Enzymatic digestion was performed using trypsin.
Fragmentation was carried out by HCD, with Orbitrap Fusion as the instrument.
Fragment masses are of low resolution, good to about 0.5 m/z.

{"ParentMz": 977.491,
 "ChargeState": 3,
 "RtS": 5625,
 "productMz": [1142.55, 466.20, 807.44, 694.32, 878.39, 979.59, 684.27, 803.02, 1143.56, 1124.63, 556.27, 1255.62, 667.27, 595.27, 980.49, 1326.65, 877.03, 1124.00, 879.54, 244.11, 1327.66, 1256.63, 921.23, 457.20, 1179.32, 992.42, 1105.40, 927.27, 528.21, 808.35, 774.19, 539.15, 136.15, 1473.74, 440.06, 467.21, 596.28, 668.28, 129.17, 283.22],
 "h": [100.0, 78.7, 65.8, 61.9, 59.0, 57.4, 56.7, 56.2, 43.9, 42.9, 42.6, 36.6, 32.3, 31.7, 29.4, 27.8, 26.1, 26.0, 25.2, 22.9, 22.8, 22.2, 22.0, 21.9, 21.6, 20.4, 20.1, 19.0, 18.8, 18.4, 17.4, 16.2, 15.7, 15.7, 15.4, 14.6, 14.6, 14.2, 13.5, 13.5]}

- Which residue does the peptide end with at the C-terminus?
  Residue: arginine (R).

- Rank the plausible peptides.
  {"WGVNVQPYSGSPANFAIYTALVEPHGR": "99%"}

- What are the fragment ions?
  m/z 136.15: immonium Y
m/z 244.11: b2
m/z 440.06: b4-NH3 or y8^2+
m/z 457.20: b4
m/z 466.20: y4
m/z 467.21: y4 iso1
m/z 528.21: a5
m/z 539.15: b5-NH3
m/z 556.27: b5
m/z 595.27: y5
m/z 596.28: y5 iso1
m/z 667.27: b6-NH3
m/z 668.28: b6-NH3 iso1
m/z 684.27: b6
m/z 694.32: y6
m/z 803.02: b15^2+
m/z 807.44: y7
m/z 808.35: y7 iso1
m/z 878.39: y8
m/z 879.54: y8 iso1
m/z 979.59: y9
m/z 980.49: y9 iso1
m/z 1124.00: y21^2+
m/z 1142.55: y10
m/z 1143.56: y10 iso1
m/z 1255.62: y11
m/z 1256.63: y11 iso1
m/z 1326.65: y12
m/z 1327.66: y12 iso1
m/z 1473.74: y13